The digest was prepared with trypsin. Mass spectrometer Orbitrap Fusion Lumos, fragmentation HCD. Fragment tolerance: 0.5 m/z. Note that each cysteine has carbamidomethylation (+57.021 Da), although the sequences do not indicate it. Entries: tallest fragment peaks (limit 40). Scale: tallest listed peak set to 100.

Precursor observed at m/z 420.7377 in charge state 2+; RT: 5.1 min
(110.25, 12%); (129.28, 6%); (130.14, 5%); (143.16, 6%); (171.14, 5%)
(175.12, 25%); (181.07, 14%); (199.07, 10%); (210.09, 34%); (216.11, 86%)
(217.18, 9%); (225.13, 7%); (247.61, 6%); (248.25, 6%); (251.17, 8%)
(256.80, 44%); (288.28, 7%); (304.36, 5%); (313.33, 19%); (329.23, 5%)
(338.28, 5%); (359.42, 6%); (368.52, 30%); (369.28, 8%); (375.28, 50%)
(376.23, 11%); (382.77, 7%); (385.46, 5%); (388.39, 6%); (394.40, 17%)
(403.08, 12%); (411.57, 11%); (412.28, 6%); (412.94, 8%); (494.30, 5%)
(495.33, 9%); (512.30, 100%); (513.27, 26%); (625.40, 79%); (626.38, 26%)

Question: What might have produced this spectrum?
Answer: SQIHSIR, probability 98%

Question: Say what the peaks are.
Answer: 110.25 is imm H | 175.12 is y1 | 199.07 is b2-NH3 | 216.11 is b2 | 256.80 is y4 2+ | 288.28 is y2 | 313.33 is y5 2+ | 329.23 is b3 | 375.28 is y3 | 376.23 is y3 M+1 | 411.57 is parent-H2O 2+ | 494.30 is y4-H2O | 495.33 is y4-NH3 | 512.30 is y4 | 513.27 is y4 M+1 | 625.40 is y5 | 626.38 is y5 M+1

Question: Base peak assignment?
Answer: That's y4 at m/z 512.30, in other words the last 4 residues (HSIR), charge 1+.

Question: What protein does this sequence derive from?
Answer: Platelet-derived growth factor subunit A (PDGFA, P04085), residues 36 to 42 (not unique: other genes encoding it, 1).

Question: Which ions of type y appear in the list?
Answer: y1, y2, y3, y4 and y5.

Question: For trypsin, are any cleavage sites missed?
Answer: None.